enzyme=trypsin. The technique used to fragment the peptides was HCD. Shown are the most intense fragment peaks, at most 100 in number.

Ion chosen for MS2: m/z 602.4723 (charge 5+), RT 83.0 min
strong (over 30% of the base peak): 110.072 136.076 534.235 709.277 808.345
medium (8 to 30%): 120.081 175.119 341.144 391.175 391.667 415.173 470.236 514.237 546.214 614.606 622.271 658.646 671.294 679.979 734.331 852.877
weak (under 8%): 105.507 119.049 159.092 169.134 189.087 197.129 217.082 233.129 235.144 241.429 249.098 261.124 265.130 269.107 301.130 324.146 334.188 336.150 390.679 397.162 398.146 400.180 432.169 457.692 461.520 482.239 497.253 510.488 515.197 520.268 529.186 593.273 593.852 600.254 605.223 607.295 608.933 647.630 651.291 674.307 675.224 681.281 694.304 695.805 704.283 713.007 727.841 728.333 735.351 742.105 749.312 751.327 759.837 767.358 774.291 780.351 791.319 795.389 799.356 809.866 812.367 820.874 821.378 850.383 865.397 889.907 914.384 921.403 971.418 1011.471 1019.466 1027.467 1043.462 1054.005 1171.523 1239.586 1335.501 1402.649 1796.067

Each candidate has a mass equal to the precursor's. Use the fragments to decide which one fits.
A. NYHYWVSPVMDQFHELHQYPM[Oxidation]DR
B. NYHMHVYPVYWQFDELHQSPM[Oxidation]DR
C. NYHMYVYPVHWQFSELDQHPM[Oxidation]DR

Answer: C

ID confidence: 99%
Peak identities:
- y1, 175.119
- y4, 534.235
- y5, 671.294
- y5^2, 336.150
- y6, 799.356
- y6^2, 400.180
- y7, 914.384
- y7^2, 457.692
- y8, 1027.467
- y8^2, 514.237
- y10^2, 622.271
- y11^2, 695.805
- y12^2, 759.837
- y13^2, 852.877
- y14^2, 921.403
- y14^3, 614.606
- y15^3, 647.630
- y16^2, 1019.466
- y16^3, 679.979
- y17^3, 734.331
- y18^3, 767.358
- y20^3, 865.397
- b3, 415.173
- b4, 546.214
- b5, 709.277
- b6, 808.345
- b7, 971.418
- b12^2, 809.866
- y4-CH4SO, 470.236
- y5-CH4SO, 607.295
- y6-CH4SO, 735.351
- y6-H2O^2, 391.175
- y6-NH3^2, 391.667
- y7-CH4SO, 850.383
- y8-CH4SO^2, 482.239
- y12-CH4SO^2, 727.841
- y12-NH3^2, 751.327
- y13-CH4SO^2, 820.874
- b3-H2O, 397.162
- b3-NH3, 398.146
- b4-NH3, 529.186
- b6-NH3, 791.319
- a5, 681.281
- a6, 780.351
- internal PV-CO, 169.134
- internal SE-CO, 189.087
- internal PV, 197.129
- internal SE, 217.082
- internal YP-CO, 233.129
- internal YP, 261.124
- internal HM, 269.107
- internal YH, 301.130
- internal HW, 324.146
- internal PVH, 334.188
- internal YHM, 432.169
- internal YPVH, 497.253
- internal PVHW, 520.268
- internal PVHWQF, 795.389
- immonium H, 110.072
- immonium F, 120.081
- immonium Y, 136.076
- immonium W, 159.092
- y13-CH4SO^2+i, 821.378